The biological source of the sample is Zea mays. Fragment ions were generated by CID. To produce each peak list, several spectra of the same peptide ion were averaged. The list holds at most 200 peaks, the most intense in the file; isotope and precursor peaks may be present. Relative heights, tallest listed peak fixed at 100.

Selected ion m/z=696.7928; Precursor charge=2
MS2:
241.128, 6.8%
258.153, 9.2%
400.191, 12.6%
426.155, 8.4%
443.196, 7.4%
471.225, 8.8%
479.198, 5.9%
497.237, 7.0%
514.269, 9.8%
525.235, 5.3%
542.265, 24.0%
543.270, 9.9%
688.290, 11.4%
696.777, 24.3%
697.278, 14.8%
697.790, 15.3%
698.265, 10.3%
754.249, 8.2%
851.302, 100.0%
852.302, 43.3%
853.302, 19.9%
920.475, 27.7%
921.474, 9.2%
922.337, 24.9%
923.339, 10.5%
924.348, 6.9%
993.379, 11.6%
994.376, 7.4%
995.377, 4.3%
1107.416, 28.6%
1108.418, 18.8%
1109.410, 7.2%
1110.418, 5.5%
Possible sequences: {"WVNAAPC(cam)DSC(cam)GR": "99%"}
Modified residues: carbamidomethylation on C7 and carbamidomethylation on C10
Monoisotopic mass: 1391.5711 Da
Bond coverage: 6 of 11
Order taken from the database: W1-V2, C7-D8, S9-R12
Ions assigned:
m/z 851.302: y7
m/z 852.302: y7 iso1
m/z 1107.416: y10
m/z 922.337: y8
m/z 696.777: precursor++
m/z 542.265: b5
m/z 853.302: y7 iso2
m/z 1108.418: y10 iso1
m/z 697.790: precursor++ iso2
m/z 697.278: precursor++ iso1
m/z 400.191: b3
m/z 993.379: y9
m/z 923.339: y8 iso1
m/z 543.270: b5 iso1
m/z 514.269: a5
m/z 258.153: a2
m/z 471.225: b4
m/z 426.155: y7++
m/z 754.249: y6
m/z 994.376: y9 iso1
m/z 1109.410: y10 iso2
m/z 924.348: y8 iso2
m/z 479.198: y4
m/z 1110.418: y10 iso3
m/z 525.235: b5-NH3
m/z 995.377: y9 iso2